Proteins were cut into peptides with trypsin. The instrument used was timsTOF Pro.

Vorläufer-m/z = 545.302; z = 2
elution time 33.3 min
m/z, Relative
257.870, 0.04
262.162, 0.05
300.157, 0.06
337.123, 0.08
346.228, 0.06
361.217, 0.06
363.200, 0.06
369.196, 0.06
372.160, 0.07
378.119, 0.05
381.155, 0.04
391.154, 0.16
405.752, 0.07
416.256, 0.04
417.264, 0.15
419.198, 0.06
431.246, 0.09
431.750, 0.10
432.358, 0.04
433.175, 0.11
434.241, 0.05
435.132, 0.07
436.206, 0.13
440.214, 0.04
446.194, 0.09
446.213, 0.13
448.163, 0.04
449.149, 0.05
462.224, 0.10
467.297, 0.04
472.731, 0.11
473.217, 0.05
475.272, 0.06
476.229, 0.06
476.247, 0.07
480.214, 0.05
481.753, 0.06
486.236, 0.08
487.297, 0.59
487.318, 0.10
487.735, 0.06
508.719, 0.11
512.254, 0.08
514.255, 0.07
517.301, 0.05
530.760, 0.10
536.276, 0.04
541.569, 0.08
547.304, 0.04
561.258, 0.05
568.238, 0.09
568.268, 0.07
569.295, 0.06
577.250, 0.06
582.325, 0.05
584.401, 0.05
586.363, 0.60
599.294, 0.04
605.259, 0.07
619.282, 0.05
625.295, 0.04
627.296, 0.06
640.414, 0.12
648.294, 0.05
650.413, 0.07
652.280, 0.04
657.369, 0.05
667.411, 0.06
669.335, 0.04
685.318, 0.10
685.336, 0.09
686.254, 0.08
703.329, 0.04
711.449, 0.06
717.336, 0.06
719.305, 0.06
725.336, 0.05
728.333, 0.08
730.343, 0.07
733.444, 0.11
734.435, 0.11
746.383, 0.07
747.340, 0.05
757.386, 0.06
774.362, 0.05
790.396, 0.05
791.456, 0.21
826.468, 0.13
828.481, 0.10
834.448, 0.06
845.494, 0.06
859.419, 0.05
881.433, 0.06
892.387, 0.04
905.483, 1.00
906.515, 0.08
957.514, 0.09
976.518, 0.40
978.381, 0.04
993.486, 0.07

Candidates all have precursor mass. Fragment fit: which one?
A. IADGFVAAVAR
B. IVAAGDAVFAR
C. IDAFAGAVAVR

A - IADGFVAAVAR. In terms of matched b and y ions, the counts are 7 for A, 1 for B and 3 for C.

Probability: 0.99
Fragment assignments: y4+ (416.256); y5+ (487.297); y6+ (586.363); y7+ (733.444); y9+ (905.483); y10+ (976.518); b3+ (300.157); b5-H2O+ (486.236)